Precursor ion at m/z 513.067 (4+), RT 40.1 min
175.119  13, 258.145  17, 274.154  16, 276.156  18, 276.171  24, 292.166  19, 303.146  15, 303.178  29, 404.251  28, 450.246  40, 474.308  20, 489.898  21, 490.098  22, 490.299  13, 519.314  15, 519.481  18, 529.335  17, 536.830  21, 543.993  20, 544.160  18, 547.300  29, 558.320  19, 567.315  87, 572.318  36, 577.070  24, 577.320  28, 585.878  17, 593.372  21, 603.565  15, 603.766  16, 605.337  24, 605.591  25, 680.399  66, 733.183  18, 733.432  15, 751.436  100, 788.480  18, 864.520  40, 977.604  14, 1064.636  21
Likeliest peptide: FKVVKVANVSLLALYKEK [0.99]
Molecular formula: C98H165N23O24 | Organism: Drosophila melanogaster | Order not shown by the fragments: F1-K2, K5-V9, E17-K18
Fragment assignments: y2+ = 276.156, y3+ = 404.251, y4+ = 567.315, y5+ = 680.399, y6+ = 751.436, y7+ = 864.520, y8+ = 977.604, y9+ = 1064.636, y14++ = 788.480, b2+ = 276.171, b4+ = 474.308, b10++ = 536.830, b11++ = 593.372, y2-H2O+ = 258.145, y6-H2O+ = 733.432, int(YK) = 292.166

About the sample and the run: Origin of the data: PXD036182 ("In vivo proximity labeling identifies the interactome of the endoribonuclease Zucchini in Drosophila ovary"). Sampled organism(s): Drosophila melanogaster. The sample: material: ovary; genotype: transgenic Zucchini-TurboID; treatment: bait: Zucchini-TurboID; extract: streptavidin-enriched biotinylated peptides. Digested with trypsin. Instrument used: Orbitrap Eclipse. Fragmentation used: HCD.